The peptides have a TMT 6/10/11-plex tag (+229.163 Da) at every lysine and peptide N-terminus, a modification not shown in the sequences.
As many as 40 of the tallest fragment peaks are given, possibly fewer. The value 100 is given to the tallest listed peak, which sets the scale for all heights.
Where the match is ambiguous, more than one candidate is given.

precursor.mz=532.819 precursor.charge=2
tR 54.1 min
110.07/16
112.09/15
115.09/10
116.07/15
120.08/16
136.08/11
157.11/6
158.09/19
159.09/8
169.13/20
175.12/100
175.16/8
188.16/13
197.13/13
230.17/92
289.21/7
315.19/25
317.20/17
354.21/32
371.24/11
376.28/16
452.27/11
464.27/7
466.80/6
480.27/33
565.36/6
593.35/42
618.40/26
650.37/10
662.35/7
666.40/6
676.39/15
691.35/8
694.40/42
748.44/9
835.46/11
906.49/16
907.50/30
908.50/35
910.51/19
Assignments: 112.09 is immonium R-NH3, 136.08 is immonium Y, 157.11 is y1-H2O, 158.09 is y1-NH3, 169.13 is int. PV-CO, 175.12 is y1, 197.13 is int. PV, 230.17 is whole tag, 289.21 is a1, 317.20 is b1, 354.21 is y3-NH3, 371.24 is y3, 452.27 is a2, 480.27 is b2, 565.36 is a3, 593.35 is b3, 666.40 is a4, 676.39 is b4-H2O, 694.40 is b4, 748.44 is y6
Proposed sequence: SYLTPVR
Est. probability: 98%
Close rivals: none found
Molecular formula: C46[13C]4H82N11[15N]O13; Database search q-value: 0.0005; Measured neutral mass: 1063.623 Da; Order not shown by the fragments: P5-V6

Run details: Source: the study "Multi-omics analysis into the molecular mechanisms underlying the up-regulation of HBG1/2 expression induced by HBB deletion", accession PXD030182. Material from Homo sapiens was analysed. Conditions of this sample: strain: HUDEP2; material: cells; mixed conditions: wild type and HBB knockout. Proteolysis was carried out with trypsin. Run on LTQ Orbitrap, fragmented with HCD.